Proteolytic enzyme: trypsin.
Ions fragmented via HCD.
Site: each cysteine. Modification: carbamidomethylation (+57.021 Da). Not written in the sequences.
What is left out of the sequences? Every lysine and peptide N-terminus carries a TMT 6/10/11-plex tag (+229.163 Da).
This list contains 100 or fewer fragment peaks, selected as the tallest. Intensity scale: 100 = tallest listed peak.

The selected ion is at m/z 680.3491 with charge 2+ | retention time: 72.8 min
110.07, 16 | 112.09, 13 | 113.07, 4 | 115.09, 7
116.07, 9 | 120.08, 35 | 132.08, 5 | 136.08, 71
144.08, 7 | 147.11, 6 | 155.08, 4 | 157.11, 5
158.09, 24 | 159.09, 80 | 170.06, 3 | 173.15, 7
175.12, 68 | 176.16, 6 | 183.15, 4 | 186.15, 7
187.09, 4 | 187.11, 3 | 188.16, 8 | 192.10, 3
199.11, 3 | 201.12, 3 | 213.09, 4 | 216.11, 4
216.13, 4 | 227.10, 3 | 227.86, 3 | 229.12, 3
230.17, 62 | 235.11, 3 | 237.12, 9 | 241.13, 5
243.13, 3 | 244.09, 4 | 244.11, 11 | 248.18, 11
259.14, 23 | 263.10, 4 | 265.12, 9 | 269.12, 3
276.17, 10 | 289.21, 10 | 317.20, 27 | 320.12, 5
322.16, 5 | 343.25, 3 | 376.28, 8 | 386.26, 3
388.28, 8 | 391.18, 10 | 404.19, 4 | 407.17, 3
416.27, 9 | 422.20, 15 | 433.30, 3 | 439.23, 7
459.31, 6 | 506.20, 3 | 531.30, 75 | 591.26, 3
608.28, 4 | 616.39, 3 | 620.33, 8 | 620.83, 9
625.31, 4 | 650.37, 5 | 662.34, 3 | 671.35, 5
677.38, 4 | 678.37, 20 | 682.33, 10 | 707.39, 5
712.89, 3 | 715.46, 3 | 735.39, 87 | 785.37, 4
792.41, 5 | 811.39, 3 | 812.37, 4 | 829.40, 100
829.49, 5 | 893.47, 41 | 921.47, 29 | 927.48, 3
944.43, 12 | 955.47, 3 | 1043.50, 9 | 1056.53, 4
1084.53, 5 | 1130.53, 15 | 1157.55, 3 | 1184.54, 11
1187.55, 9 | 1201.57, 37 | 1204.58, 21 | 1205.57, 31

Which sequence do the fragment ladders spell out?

Neutral mass 1358.684 Da (precursor m/z 680.3491, 2+).

Take water plus a proton (19.018) as the start and read the y series from the C-terminus:
y1 175.12: +156.10 = R
y2 276.17: +101.05 = T
y3 439.23: +163.06 = Y
y4 625.31: +186.08 = W
y5 682.33: +57.02 = G
y6 829.40: +147.07 = F
y7 944.43: +115.03 = D
y8 1043.50: +99.07 = V
From the end of the y ladder to the whole peptide (MH+): 316.19 = S with the terminal +229.16

b series, N-terminal residue first, counted from a proton (1.007):
b1 317.20: +316.19 = S with the terminal +229.16
b2 416.27: +99.07 = V
b3 531.30: +115.03 = D
b4 678.37: +147.07 = F
b5 735.39: +57.02 = G
b6 921.47: +186.08 = W
b7 1084.53: +163.06 = Y
From the last b ion to the whole peptide (MH+ - H2O): 257.15 = maybe R + T; order not shown

The matching peptide is SVDFGWYTR; 1358.682 Da is its calculated mass.

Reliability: 99%
Explained peaks: y1 at 175.12; y2 at 276.17; y3 at 439.23; y4 at 625.31; y5 at 682.33; y6 at 829.40; y7 at 944.43; y8 at 1043.50; b1 at 317.20; b2 at 416.27; b3 at 531.30; b4 at 678.37; b5 at 735.39; b6 at 921.47; b7 at 1084.53; y1-H2O at 157.11; y1-NH3 at 158.09; y2-NH3 at 259.14; y3-NH3 at 422.20; y4-NH3 at 608.28; y6-H2O at 811.39; y6-NH3 at 812.37; a1 at 289.21; a2 at 388.28; a4 at 650.37; a5 at 707.39; a6 at 893.47; a7 at 1056.53; precursor-H2O²⁺ at 671.35; internal GW-CO at 216.11; internal DF-CO at 235.11; internal YT-CO at 237.12; internal GW at 244.11; internal DF at 263.10; internal YT at 265.12; internal DFG at 320.12; internal FGW at 391.18; internal GWY at 407.17; internal DFGW at 506.20; imm. R-NH3 at 112.09; imm. F at 120.08; imm. Y at 136.08; imm. W at 159.09; cleaved tag at 230.17